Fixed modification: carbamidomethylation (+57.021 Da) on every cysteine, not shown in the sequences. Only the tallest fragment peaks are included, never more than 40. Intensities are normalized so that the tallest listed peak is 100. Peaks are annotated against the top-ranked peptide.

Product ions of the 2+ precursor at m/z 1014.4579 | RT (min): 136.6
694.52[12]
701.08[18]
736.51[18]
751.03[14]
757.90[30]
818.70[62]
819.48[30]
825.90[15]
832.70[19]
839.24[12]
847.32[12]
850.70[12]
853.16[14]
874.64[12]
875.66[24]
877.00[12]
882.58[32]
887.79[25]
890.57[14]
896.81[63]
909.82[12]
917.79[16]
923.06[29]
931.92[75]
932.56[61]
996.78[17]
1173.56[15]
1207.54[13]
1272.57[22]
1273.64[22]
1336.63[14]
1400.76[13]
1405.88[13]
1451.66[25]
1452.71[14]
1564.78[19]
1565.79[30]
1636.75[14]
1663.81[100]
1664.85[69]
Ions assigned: y14 = 1636.75; y14^2 = 818.70; b7 = 890.57; b10 = 1207.54; b11 = 1336.63; b12 = 1451.66; b13 = 1564.78; b14 = 1663.81; b14^2 = 832.70; b15^2 = 896.81; b16^2 = 931.92; b12 isotope = 1452.71; b14 isotope = 1664.85
Proposed sequence: IYDPHTYEGMEDLVQAF, probability 99%
Modified residues: none
Molecular formula: C92H130N20O30S
Calculated monoisotopic mass: 2026.8982 Da
Error: +1.5 ppm
Taxon: Bacillus subtilis
Precursor neutral mass: 2026.901 Da
Specificity: one end was not made by the enzyme

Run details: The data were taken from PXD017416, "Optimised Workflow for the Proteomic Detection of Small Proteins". Sampled organism(s): Bacillus subtilis subsp. subtilis str. 168. It compares small protein enrichment on small-pore solid phase material, alternative proteases to trypsin (Lys-C, Arg-C, chymotrypsin) and a proteogenomic search database, and applies the protocol to cells grown under 14 conditions. The protease used was trypsin. The experiment used CID for fragmentation. Fragment masses are of low resolution, good to about 0.5 m/z.